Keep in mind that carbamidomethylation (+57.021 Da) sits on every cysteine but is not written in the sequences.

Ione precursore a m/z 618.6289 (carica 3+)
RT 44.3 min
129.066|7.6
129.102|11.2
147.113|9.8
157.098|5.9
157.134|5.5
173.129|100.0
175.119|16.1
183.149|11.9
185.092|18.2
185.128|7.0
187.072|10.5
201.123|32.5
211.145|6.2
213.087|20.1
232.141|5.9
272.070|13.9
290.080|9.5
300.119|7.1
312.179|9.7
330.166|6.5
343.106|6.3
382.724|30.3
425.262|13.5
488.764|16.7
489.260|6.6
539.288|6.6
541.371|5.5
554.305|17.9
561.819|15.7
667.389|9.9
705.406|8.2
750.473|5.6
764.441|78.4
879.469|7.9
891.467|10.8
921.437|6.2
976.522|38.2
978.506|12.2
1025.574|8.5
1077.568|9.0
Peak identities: 175.119 y1+ +R | 312.179 y2+ +H | 425.262 y3+ +L | 554.305 y4+ +E | 667.389 y5+ +L | 764.441 y6+ +P | 382.724 y6++ | 879.469 y7+ +D | 976.522 y8+ +P | 488.764 y8++ | 1077.568 y9+ +T | 539.288 y9++ | 201.123 b2+ +TV | 330.166 b3+ +E | 173.129 a2+ | 183.149 internal PL-CO | 185.092 internal PD-CO | 187.072 internal AN(deam) | 211.145 internal PL | 213.087 internal PD | 272.070 internal EC-H2O | 290.080 internal EC
Proposed sequence: TVECAN(deam)TTPDPLELHR
How sure: 0.90
Runners-up: none
Matched intensity: 77%; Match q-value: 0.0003; Species: Myxococcus xanthus; Stretches of unproven order: T1-V2, C4-T7

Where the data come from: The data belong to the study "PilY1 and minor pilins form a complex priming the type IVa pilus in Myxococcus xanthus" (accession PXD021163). The biological material was derived from Myxococcus xanthus DK 1622. The sample: strain: DK1622 derivative. The protease here was trypsin. The experiment used Q Exactive as its mass spectrometer.